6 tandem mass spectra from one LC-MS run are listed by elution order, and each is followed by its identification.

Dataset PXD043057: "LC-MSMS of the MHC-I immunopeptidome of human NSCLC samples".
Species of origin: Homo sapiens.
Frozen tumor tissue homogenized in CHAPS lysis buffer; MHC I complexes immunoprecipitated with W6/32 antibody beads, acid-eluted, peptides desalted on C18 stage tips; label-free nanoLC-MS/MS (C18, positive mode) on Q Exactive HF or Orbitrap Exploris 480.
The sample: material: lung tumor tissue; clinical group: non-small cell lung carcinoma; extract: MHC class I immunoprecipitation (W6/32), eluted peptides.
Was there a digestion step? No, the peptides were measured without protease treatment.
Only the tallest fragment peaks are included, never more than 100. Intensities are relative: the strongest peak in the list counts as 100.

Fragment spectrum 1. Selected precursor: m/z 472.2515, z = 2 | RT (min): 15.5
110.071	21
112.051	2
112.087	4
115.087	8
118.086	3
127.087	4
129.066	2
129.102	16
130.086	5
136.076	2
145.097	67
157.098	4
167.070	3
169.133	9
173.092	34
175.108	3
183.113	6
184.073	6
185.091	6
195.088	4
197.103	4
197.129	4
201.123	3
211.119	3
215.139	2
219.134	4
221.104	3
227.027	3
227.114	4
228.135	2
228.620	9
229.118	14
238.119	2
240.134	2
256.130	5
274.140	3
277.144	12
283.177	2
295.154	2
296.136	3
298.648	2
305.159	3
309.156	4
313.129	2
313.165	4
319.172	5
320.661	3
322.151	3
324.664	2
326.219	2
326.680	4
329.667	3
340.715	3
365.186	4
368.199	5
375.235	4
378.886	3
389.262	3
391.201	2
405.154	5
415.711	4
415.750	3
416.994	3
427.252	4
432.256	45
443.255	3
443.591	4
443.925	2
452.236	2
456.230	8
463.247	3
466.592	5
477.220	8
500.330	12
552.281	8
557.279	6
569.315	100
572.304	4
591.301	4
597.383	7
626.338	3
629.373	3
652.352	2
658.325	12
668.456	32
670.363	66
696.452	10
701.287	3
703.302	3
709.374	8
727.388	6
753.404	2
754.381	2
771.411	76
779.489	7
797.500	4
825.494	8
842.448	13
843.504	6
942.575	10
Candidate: TATTHGRSL (secure)
Modifications: none; Intensity explained: 54%; Bonds covered: 7 of 8
What each peak is: 110.071 immonium H, 112.087 immonium R-NH3, 145.097 a2+, 173.092 b2+, 195.088 HG internal, 201.123 y2-H2O+, 219.134 y2+, 256.130 b3-H2O+, 274.140 b3+, 296.136 THG internal, 326.680 y6-H2O++, 375.235 y3+, 432.256 y4+, 452.236 THGR internal, 463.247 prec-H2O++, 569.315 y5+, 652.352 y6-H2O+, 670.363 y6+, 753.404 y7-H2O+, 754.381 y7-NH3+, 771.411 y7+, 842.448 y8+

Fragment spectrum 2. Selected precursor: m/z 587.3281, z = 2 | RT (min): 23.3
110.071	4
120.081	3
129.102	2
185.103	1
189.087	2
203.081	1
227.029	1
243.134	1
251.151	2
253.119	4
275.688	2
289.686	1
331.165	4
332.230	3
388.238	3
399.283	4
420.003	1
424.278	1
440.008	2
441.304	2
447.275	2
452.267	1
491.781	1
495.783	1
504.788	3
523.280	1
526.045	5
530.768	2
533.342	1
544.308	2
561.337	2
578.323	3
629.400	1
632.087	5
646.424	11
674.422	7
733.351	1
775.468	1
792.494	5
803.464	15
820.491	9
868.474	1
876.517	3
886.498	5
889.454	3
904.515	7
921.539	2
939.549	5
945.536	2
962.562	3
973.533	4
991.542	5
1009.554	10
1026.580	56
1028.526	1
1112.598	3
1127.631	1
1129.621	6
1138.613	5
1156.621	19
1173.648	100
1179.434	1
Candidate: KRRHLETSF (secure)
Modifications: none; Intensity explained: 49%; Bonds covered: 7 of 8
What each peak is: 110.071 immonium H, 120.081 immonium F, 253.119 y2+, 289.686 b4++, 424.278 b3-NH3+, 441.304 b3+, 452.267 b7-H2O++, 495.783 b8-H2O++, 504.788 b8++, 523.280 y8++, 561.337 b4-NH3+, 578.323 prec-H2O++, 674.422 b5-NH3+, 733.351 y6+, 792.494 a6+, 803.464 b6-NH3+, 820.491 b6+, 889.454 y7+, 904.515 b7-NH3+, 921.539 b7+, 991.542 b8-NH3+, 1028.526 y8-NH3+, 1173.648 prec+

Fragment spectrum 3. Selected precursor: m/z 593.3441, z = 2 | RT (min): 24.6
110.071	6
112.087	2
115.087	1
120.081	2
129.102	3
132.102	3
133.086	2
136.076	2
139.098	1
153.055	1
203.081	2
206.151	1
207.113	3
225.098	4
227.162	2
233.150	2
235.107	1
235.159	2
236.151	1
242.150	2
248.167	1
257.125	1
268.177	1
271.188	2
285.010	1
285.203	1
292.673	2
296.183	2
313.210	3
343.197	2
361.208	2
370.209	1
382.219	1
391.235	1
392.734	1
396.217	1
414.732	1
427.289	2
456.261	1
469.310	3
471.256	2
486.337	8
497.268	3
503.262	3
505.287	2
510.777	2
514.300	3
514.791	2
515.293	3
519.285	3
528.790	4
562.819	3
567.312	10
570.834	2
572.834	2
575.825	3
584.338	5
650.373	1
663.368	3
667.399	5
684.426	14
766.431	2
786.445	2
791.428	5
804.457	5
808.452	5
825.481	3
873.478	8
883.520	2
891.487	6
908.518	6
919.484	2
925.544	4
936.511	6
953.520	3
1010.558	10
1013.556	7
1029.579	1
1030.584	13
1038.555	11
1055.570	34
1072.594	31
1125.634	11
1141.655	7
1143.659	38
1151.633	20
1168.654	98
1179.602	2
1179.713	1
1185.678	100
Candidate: RRRDIQQTL (probable)
Modifications: none; Intensity explained: 28%; Bonds covered: 7 of 8
What each peak is: 112.087 immonium R-NH3, 132.102 y1+, 233.150 y2+, 292.673 b4++, 296.183 b2-NH3+, 313.210 b2+, 343.197 y3-H2O+, 361.208 y3+, 469.310 b3+, 471.256 y4-H2O+, 515.293 y8++, 519.285 b8-NH3++, 567.312 b4-NH3+, 584.338 b4+, 808.452 b6-NH3+, 825.481 b6+, 873.478 y7+, 936.511 b7-NH3+, 1029.579 y8+, 1185.678 prec+

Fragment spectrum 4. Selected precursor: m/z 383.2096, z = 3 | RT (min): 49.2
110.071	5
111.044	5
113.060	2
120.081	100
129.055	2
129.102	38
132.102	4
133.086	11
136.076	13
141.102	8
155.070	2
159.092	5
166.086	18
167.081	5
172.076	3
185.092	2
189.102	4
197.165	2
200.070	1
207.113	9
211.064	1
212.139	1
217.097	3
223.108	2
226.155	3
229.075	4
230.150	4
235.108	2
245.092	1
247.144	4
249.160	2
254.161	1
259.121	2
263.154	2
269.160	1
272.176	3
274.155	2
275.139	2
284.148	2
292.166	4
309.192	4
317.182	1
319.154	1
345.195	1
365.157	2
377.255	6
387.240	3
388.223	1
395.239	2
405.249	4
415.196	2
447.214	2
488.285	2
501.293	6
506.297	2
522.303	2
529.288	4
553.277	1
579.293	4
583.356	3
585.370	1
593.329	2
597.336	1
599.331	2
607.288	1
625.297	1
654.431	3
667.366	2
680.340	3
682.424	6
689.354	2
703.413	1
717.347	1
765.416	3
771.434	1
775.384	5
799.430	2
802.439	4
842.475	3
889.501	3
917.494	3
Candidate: KYITKSFNF (secure)
Modifications: none; Intensity explained: 47%; Bonds covered: 4 of 8
What each peak is: 120.081 immonium F, 136.076 immonium Y, 166.086 y1+, 207.113 SF-CO internal, 212.139 TK-H2O internal, 217.097 SF-H2O internal, 230.150 TK internal, 235.108 SF internal, 274.155 b2-H2O+, 275.139 b2-NH3+, 292.166 b2+, 309.192 b5-NH3++, 317.182 TKS internal, 377.255 a3+, 387.240 b3-H2O+, 388.223 b3-NH3+, 405.249 b3+, 488.285 b4-H2O+, 506.297 b4+, 625.297 y5-NH3+, 703.413 b6-H2O+

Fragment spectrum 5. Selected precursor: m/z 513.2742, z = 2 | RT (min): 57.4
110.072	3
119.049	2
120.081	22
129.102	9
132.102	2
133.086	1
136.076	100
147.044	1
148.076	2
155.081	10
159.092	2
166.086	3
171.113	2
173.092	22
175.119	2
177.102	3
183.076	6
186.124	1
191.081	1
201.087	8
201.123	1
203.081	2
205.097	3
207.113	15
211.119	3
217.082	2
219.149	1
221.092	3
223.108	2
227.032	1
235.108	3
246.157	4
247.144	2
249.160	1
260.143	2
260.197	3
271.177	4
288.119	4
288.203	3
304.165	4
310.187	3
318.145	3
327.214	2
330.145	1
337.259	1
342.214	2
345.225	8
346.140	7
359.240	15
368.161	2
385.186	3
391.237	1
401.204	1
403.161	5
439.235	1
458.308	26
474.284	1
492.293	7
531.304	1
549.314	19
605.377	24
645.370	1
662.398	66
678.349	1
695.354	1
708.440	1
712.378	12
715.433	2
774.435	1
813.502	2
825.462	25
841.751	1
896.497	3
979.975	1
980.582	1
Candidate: EAYGFVARI (secure)
Modifications: none; Intensity explained: 73%; Bonds covered: 8 of 8
What each peak is: 120.081 immonium F, 132.102 y1+, 136.076 immonium Y, 171.113 VA internal, 173.092 a2+, 177.102 GF-CO internal, 183.076 b2-H2O+, 201.087 b2+, 205.097 GF internal, 207.113 AY-CO internal, 219.149 FV-CO internal, 221.092 YG internal, 235.108 AY internal, 247.144 FV internal, 271.177 y2-NH3+, 288.203 y2+, 304.165 GFV internal, 327.214 VAR internal, 342.214 y3-NH3+, 346.140 b3-H2O+, 359.240 y3+, 368.161 YGF internal, 403.161 b4-H2O+, 458.308 y4+, 474.284 FVAR internal, 605.377 y5+, 645.370 y6-NH3+, 662.398 y6+, 825.462 y7+, 896.497 y8+

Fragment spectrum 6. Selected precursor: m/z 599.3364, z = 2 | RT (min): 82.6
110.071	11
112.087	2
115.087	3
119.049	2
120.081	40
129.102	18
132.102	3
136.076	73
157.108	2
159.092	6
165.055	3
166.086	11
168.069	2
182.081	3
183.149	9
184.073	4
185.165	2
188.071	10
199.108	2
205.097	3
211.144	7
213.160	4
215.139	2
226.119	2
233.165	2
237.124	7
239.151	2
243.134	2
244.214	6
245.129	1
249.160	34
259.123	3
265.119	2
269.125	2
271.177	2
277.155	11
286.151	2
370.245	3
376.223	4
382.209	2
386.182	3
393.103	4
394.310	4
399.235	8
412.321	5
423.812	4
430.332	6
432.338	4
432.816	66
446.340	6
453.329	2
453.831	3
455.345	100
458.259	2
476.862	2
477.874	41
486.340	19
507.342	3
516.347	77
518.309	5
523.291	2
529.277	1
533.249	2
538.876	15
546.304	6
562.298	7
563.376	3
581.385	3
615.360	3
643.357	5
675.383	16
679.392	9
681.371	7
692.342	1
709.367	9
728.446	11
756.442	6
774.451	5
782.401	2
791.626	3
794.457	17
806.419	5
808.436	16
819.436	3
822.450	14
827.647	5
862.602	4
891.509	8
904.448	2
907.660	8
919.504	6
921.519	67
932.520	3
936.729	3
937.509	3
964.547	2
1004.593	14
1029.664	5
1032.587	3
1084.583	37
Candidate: IYLERFPIF (secure)
Modifications: none; Intensity explained: 40%; Bonds covered: 8 of 8
What each peak is: 112.087 immonium R-NH3, 120.081 immonium F, 136.076 immonium Y, 166.086 y1+, 249.160 a2+, 277.155 b2+, 376.223 y3+, 399.235 LER internal, 523.291 y4+, 546.304 LERF internal, 562.298 YLER internal, 675.383 b5+, 679.392 y5+, 794.457 a6+, 808.436 y6+, 822.450 b6+, 891.509 a7+, 919.504 b7+, 921.519 y7+, 1004.593 a8+, 1032.587 b8+, 1084.583 y8+